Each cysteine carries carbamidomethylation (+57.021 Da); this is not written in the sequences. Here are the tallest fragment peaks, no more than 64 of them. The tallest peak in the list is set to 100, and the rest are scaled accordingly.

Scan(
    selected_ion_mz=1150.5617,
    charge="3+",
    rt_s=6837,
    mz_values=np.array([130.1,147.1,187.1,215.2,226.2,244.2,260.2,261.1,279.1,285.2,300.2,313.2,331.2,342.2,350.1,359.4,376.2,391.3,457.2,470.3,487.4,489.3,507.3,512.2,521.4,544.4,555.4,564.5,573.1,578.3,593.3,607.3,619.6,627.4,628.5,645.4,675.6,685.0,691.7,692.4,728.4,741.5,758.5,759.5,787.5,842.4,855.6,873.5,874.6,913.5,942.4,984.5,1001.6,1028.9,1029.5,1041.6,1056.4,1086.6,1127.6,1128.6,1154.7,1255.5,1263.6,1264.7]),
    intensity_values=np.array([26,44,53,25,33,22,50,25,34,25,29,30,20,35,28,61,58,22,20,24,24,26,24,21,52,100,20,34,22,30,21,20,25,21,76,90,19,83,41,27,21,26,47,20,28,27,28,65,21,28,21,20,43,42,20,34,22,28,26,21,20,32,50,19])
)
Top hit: DVPGHTSFTNAQLLDIMM[Oxidation]AQDFQDLTGQVIK
Reliability: 0.55
Next best: DVPGHTSFTNAQLLDIM[Oxidation]MAQDFQDLTGQVIK (0.45)
Measured neutral mass: 3448.663 Da
Fragment assignments under the best match: 544.4 (y5), 645.4 (y6), 685.0 (b13^2), 628.5 (b12^2), 873.5 (y8), 359.4 (y3), 187.1 (a2), 260.2 (y2), 1263.6 (y11), 758.5 (y7), 147.1 (y1), 1001.6 (y9), 342.2 (y3-NH3), 564.5 (b11^2), 1041.6 (y18^2), 1255.5 (b12), 855.6 (b16^2), 741.5 (b14^2 or y7-NH3), 130.1 (y1-NH3), 1127.6 (b11), 215.2 (b2), 470.3 (y4-NH3), 487.4 (y4), 1056.4 (b10), 244.2 (y4^2), 874.6 (y8+i), 1128.6 (b11+i), 627.4 (y6-H2O), 942.4 (b9), 759.5 (y7+i), 607.3 (b6), 984.5 (y9-NH3), 1264.7 (y11+i)

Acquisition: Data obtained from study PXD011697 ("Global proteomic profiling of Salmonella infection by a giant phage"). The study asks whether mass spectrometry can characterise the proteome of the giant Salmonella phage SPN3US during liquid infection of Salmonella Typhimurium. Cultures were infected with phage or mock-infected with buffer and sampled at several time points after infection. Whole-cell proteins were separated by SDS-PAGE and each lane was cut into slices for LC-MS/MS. Experimental condition: organism: Salmonella enterica serovar Typhimurium; material: cells; medium: M9CA medium with glucose. The proteins underwent trypsin digestion. Mass spectrometer: Orbitrap Fusion Lumos. MS2 resolution: low (0.5 m/z tolerance).